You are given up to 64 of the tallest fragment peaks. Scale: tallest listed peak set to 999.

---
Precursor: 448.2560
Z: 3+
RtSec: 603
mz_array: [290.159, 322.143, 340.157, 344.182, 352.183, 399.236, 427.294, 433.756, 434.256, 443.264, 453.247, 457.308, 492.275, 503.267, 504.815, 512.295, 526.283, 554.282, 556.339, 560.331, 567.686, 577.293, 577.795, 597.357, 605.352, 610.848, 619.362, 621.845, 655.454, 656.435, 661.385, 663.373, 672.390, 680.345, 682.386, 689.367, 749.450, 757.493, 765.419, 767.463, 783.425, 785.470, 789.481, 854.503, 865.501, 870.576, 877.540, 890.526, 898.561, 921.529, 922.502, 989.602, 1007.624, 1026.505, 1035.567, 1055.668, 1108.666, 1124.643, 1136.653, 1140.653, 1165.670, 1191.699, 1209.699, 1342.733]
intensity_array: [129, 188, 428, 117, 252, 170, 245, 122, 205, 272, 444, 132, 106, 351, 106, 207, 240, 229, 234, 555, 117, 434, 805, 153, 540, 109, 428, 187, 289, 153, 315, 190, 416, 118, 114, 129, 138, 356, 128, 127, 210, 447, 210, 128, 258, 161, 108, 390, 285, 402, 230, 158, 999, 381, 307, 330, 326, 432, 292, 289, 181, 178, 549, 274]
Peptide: TTHITKTVKGGIS (prob. 99%)
Calculated mass: 1341.7616 Da
Explained intensity: 29%
Backbone bonds with an ion: 8 of 12
Precursor neutral mass: 1341.746 Da
Order taken from the database: V8-G11
Peak labels: {"b3-H2O": 322.143, "b3": 340.157, "y5-H2O": 443.264, "b4": 453.247, "internal KTVK": 457.308, "b5": 554.282, "y6": 560.331, "b12-NH3^2+": 610.848, "b12^2+": 619.362, "y7": 661.385, "b6": 682.386, "b7-H2O": 765.419, "b7": 783.425, "y8": 789.481, "b8-NH3": 865.501, "y9": 890.526, "b11": 1124.643, "y11": 1140.653}

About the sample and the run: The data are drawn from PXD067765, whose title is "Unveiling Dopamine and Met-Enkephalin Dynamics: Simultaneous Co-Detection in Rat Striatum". Sample species: Rattus norvegicus. Fast-scan cyclic voltammetry at carbon microelectrodes was used to co-detect dopamine and met-enkephalin release in rat striatal slices under electrical stimulation of varying parameters. Peptides released from slices were captured on C18 microbeads and analysed by mass spectrometry to validate the enkephalin signals. Sample conditions: material: striatal slice releasate; extract: C18 microbead capture. Undigested sample; no protease applied. Measurements were performed with timsTOF Pro 2 as the instrument.